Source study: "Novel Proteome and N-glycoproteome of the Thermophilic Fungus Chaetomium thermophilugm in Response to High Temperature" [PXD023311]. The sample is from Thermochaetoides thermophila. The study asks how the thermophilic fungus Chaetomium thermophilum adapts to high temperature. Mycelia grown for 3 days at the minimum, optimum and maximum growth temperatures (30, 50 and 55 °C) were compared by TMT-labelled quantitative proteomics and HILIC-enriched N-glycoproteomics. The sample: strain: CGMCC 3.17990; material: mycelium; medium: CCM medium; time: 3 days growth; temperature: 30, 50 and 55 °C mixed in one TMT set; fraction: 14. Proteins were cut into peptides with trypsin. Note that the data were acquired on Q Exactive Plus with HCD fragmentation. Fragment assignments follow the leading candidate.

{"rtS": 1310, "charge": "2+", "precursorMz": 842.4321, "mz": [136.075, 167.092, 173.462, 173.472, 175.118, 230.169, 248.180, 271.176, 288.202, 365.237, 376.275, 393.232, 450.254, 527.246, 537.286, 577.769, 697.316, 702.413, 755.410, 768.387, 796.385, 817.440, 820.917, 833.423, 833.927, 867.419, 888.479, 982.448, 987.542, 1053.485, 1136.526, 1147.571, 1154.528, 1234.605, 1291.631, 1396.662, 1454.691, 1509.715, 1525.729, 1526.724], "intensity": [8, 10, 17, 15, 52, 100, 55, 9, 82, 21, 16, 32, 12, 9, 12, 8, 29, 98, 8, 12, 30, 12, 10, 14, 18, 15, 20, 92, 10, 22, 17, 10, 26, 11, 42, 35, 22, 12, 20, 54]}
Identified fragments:
mz,ion
175.118,y1
288.202,y2
702.413,y6
817.440,y7
888.479,y8
987.542,y9
1147.571,y10
1234.605,y11
1291.631,y12
393.232,b1
450.254,b2
537.286,b3
697.316,b4
796.385,b5
867.419,b6
982.448,b7
1053.485,b8
1154.528,b9
1396.662,b11
271.176,y2-NH3
1136.526,b9-H2O
365.237,a1
768.387,a5
833.423,prec-H2O²⁺
136.075,Y immonium
230.169,cleaved tag
833.927,prec-H2O²⁺ isotope
Possible sequences:
  [+229.1629]-YGSC[+57.0215]VADATIEIR 0.99
Modified residues: a TMT 6/10/11-plex tag on the N-terminus and carbamidomethylation on C4 | Calculated mass: 1682.8501 Da | Bonds covered: 11 of 12 | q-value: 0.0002 | Protein: Uncharacterized protein (CTHT_0010990, G0S0R7) | Position in protein: 64-76 | Neutral mass: 1682.850 Da